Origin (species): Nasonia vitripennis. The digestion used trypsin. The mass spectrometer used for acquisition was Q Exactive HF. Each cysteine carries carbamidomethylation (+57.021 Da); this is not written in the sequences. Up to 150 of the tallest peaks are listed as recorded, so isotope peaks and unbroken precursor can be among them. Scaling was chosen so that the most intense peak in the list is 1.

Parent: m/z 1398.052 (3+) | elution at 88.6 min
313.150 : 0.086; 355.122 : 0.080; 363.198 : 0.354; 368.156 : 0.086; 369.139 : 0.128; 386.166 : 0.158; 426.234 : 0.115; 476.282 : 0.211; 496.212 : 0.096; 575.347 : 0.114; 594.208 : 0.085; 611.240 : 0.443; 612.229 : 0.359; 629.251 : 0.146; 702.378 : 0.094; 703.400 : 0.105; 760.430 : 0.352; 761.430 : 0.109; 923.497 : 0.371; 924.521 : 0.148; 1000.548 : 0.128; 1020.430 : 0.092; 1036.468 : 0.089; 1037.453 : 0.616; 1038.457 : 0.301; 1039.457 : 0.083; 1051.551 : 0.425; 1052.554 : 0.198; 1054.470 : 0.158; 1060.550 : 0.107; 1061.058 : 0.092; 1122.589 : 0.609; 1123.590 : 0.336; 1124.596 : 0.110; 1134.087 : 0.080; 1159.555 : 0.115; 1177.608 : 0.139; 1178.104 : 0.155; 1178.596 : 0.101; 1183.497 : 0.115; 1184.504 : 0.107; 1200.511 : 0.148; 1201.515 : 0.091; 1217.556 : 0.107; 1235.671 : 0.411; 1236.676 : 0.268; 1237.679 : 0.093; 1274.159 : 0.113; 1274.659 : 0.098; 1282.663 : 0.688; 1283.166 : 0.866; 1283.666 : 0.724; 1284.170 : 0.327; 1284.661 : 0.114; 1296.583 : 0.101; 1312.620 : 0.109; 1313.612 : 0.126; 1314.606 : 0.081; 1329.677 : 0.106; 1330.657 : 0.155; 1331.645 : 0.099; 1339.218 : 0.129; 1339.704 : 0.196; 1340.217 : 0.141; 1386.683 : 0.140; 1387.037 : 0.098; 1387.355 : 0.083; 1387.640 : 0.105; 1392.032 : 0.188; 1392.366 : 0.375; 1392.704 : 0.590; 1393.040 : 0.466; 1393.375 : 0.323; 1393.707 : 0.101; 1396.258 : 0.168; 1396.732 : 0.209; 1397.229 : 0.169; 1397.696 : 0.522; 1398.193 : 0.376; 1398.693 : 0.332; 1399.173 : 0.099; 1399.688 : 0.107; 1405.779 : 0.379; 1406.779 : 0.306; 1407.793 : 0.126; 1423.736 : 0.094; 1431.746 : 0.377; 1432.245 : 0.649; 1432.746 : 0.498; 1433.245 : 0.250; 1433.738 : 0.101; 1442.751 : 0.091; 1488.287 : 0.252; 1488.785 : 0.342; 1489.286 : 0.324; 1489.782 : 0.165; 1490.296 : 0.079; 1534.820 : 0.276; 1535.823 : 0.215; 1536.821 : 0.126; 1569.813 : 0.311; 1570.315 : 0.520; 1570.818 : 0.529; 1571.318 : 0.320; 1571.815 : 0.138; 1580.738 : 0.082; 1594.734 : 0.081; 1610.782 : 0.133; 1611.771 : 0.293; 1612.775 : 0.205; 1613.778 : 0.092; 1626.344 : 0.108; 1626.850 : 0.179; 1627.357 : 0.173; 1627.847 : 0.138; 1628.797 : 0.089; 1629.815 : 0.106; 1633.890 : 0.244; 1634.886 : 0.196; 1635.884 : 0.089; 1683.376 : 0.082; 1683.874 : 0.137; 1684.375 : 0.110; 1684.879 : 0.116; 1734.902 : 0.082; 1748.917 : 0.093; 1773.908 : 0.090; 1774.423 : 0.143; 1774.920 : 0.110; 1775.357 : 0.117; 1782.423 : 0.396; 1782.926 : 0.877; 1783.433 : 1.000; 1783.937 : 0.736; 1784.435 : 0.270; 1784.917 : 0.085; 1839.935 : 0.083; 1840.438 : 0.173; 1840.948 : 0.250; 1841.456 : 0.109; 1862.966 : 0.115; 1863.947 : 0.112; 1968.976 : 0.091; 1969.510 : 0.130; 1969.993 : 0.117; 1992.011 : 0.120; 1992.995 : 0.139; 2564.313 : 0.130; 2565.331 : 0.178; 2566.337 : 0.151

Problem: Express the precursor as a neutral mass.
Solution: 4191.134 Da, found by subtracting 1.00728 from the m/z and multiplying the difference by 3.

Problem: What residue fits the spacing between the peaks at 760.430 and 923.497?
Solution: The interval measures 163.067 and matches tyrosine (Y), residue mass 163.063.

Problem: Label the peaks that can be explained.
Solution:
ion	m/z
internal PTN	313.150
y3	363.198
b3-H2O	368.156
b3-NH3	369.139
b3	386.166
internal PTNL	426.234
y4	476.282
b4-H2O	496.212
y5	575.347
b5-H2O	611.240
b5-NH3	612.229
b5	629.251
internal PTNLYI	702.378
y6	703.400
y7	760.430
y7 isotope	761.430
y8	923.497
b9-H2O	1036.468
b9-NH3	1037.453
b9-NH3 isotope	1038.457
b9-NH3 2nd isotope	1039.457
y9	1051.551
y9 isotope	1052.554
b9	1054.470
y19++	1060.550
y19++ isotope	1061.058
y10	1122.589
y10 isotope	1123.590
y10 2nd isotope	1124.596
y20++	1134.087
y21++	1177.608
y21++ isotope	1178.104
y21++ 2nd isotope	1178.596
b10-NH3	1200.511
b10-NH3 isotope	1201.515
b10	1217.556
y11	1235.671
y11 isotope	1236.676
y11 2nd isotope	1237.679
y23-NH3++	1274.159
y23-NH3++ isotope	1274.659
y23++	1282.663
y23++ isotope	1283.166
y23++ 2nd isotope	1283.666
y23++ 3rd isotope	1284.170
b11-H2O	1312.620
b11-NH3	1313.612
b11-NH3 isotope	1314.606
b23++	1329.677
y24++	1339.218
precursor-H2O+++	1392.032
precursor-H2O+++ isotope	1392.366
precursor-H2O+++ 2nd isotope	1392.704
precursor-H2O+++ 3rd isotope	1393.040
y25++	1396.258
y13	1405.779
y13 isotope	1406.779
y13 2nd isotope	1407.793
y26++	1431.746
y26++ isotope	1432.245
y26++ 2nd isotope	1432.746
y26++ 3rd isotope	1433.245
y27++	1488.287
y27++ isotope	1488.785
y27++ 2nd isotope	1489.286
y27++ 3rd isotope	1489.782
y14	1534.820
y14 isotope	1535.823
y14 2nd isotope	1536.821
y28++	1569.813
y28++ isotope	1570.315
y28++ 2nd isotope	1570.818
y28++ 3rd isotope	1571.318
b14-H2O	1610.782
b14-NH3	1611.771
b14-NH3 isotope	1612.775
b14-NH3 2nd isotope	1613.778
y29++	1626.344
y29++ isotope	1626.850
y29++ 2nd isotope	1627.357
y29++ 3rd isotope	1627.847
b14	1628.797
y15	1633.890
y15 isotope	1634.886
y15 2nd isotope	1635.884
y30++	1683.376
y30++ isotope	1683.874
y30++ 2nd isotope	1684.375
y30++ 3rd isotope	1684.879
y16	1748.917
y32-NH3++	1773.908
y32-NH3++ isotope	1774.423
y32-NH3++ 2nd isotope	1774.920
y32++	1782.423
y32++ isotope	1782.926
y32++ 2nd isotope	1783.433
y32++ 3rd isotope	1783.937
y33++	1839.935
y33++ isotope	1840.438
y33++ 2nd isotope	1840.948
y33++ 3rd isotope	1841.456
y17	1862.966
y18	1992.011
y23	2564.313
y23 isotope	2565.331
y23 2nd isotope	2566.337

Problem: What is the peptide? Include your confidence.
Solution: QQEQDPTNLYIANLPLSFKENDVEGLLAQYGQVISTR
Estimated confidence: secure, 99%
Alternatives: none found